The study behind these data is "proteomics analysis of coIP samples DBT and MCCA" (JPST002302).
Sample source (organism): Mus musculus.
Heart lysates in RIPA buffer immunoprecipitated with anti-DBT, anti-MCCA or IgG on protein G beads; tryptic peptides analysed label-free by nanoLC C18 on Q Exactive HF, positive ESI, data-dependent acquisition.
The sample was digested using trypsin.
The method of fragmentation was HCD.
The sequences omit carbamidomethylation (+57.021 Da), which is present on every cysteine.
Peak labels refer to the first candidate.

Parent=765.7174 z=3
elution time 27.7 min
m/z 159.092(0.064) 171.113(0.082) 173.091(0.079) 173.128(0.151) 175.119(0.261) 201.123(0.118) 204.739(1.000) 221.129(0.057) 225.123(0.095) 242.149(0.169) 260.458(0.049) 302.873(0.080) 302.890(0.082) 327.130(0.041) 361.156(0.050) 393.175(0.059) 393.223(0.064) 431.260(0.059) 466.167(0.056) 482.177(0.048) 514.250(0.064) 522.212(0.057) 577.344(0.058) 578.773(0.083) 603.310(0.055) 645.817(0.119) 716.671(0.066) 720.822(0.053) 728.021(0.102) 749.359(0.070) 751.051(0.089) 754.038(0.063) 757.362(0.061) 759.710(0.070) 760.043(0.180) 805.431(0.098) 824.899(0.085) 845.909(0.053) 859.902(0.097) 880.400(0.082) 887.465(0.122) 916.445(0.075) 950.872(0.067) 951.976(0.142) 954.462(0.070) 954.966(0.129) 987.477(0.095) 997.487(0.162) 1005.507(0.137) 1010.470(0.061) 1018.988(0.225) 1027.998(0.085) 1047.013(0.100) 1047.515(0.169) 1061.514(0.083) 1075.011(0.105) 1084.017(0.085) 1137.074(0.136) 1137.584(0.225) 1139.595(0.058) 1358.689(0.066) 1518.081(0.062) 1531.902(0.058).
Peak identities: y1 at 175.119, b2-NH3 at 225.123, b2 at 242.149, b3 at 393.175, y3 at 393.223, b4 at 522.212, y5 at 577.344, b10²⁺ at 645.817, y18³⁺ at 728.021, precursor-H2O³⁺ at 759.710, precursor-NH3³⁺ at 760.043, y7 at 805.431, b14²⁺ at 859.902, y15²⁺ at 887.465, b15²⁺ at 916.445, b17²⁺ at 987.477, y9 at 1005.507, y17-NH3²⁺ at 1018.988
Top candidate: LQEEIQLREEAENNLAAFR with a sodium ion in place of a proton (+21.982 Da) (unlocalised)
Conf.: 90%
From protein: Desmin (Des, P31001); Protein positions: 193-211; Precursor neutral mass: 2294.130 Da